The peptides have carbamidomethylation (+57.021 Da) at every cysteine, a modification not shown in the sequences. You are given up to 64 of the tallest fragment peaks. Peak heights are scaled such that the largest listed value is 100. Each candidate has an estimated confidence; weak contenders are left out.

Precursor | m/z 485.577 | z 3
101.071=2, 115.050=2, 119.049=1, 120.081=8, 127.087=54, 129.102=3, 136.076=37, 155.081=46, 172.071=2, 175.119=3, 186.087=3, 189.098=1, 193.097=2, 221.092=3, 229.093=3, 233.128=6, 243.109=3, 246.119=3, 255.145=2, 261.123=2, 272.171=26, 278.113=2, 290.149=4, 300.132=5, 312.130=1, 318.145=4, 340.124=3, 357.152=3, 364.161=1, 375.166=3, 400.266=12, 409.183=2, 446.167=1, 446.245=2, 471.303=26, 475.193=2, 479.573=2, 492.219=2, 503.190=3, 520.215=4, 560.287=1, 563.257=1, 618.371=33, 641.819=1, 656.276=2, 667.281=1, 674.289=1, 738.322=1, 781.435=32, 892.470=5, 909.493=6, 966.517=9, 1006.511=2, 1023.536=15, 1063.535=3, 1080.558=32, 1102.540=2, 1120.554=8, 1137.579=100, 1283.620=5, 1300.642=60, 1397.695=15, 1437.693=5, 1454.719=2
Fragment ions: 175.12 -> y1+ | 272.17 -> y2+ | 400.27 -> y3+ | 471.30 -> y4+ | 618.37 -> y5+ | 781.44 -> y6+ | 909.49 -> y7+ | 966.52 -> y8+ | 1023.54 -> y9+ | 1080.56 -> y10+ | 1137.58 -> y11+ | 1300.64 -> y12+ | 1397.70 -> y13+ | 155.08 -> b2+ | 318.15 -> b3+ | 375.17 -> b4+ | 674.29 -> b8+ | 255.15 -> y2-NH3+ | 892.47 -> y7-NH3+ | 1006.51 -> y9-NH3+ | 1063.54 -> y10-NH3+ | 1120.55 -> y11-NH3+ | 1283.62 -> y12-NH3+ | 300.13 -> b3-H2O+ | 357.15 -> b4-H2O+ | 656.28 -> b8-H2O+ | 127.09 -> a2+ | 290.15 -> a3+ | 479.57 -> parent-H2O+++ | 1454.72 -> parent+ | 115.05 -> int(GG) | 172.07 -> int(GGG) | 186.09 -> int(GQ) | 193.10 -> int(YG-CO) | 221.09 -> int(YG) | 229.09 -> int(GGGG) | 233.13 -> int(PY-CO) | 243.11 -> int(GGQ) | 261.12 -> int(PY) | 278.11 -> int(YGG) | 101.07 -> imm Q | 120.08 -> imm F | 136.08 -> imm Y
Peptide: GPYGGGGQYFAKPR
Confidence in the match: 99%
Other candidates: none found
Modifications: none | Elemental formula: C67H95N19O18 | Calculated monoisotopic mass: 1453.7102 Da | Share of listed intensity explained: 93% | Bonds covered: 13 of 13 | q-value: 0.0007 | Source protein: Heterogeneous nuclear ribonucleoprotein A1 (HNRNPA1, P09651) | Location: 339-352 | Measured neutral mass: 1453.709 Da | Termini: one end was not made by the enzyme | Stretches of unproven order: none

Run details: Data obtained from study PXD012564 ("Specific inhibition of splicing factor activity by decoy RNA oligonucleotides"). organism=Homo sapiens. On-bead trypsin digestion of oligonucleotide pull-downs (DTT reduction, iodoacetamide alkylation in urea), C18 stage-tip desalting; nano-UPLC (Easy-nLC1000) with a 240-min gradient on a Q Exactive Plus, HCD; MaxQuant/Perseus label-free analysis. Digestion of the proteins employed trypsin. Fragment m/z values are singly charged equivalents where a charge could be assigned, and as recorded otherwise.